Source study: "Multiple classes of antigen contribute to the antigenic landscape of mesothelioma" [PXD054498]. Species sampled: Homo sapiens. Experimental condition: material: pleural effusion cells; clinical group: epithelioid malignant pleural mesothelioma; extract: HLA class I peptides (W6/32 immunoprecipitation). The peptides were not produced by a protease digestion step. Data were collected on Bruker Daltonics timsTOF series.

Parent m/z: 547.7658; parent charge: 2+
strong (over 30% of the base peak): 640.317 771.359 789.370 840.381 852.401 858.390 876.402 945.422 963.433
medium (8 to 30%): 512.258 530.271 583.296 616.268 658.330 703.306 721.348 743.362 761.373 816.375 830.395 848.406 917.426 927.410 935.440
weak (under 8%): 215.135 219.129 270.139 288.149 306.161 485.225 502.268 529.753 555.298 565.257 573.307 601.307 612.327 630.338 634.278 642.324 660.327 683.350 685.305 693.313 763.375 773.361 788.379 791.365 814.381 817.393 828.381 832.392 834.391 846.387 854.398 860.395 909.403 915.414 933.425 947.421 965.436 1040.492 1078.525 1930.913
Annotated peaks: 219.129 -> y2+ +SL; 306.161 -> y3+ +S; 565.257 -> y6+ +AGM; 721.348 -> y7+ +R; 852.401 -> y8+ +M; 530.271 -> b4+; 601.307 -> b5+ +A; 658.330 -> b6+ +G; 789.370 -> b7+ +M; 876.402 -> b8+ +S; 963.433 -> b9+ +S; 288.149 -> y3-H2O+; 834.391 -> y8-H2O+; 512.258 -> b4-H2O+; 583.296 -> b5-H2O+; 640.317 -> b6-H2O+; 771.359 -> b7-H2O+; 858.390 -> b8-H2O+; 945.422 -> b9-H2O+; 215.135 -> a2+; 573.307 -> a5+; 630.338 -> a6+; 761.373 -> a7+; 848.406 -> a8+; 935.440 -> a9+
Peptide: EIMRAGMSSL
Match confidence: secure, 99%
Modified residues: none | Formula: C44H79N13O15S2 | Calculated mass: 1093.5260 Da | Precursor mass error: -8.2 ppm | Explained intensity: 73% | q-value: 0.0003 | Measured neutral mass: 1093.517 Da | Stretches of unproven order: E1-I2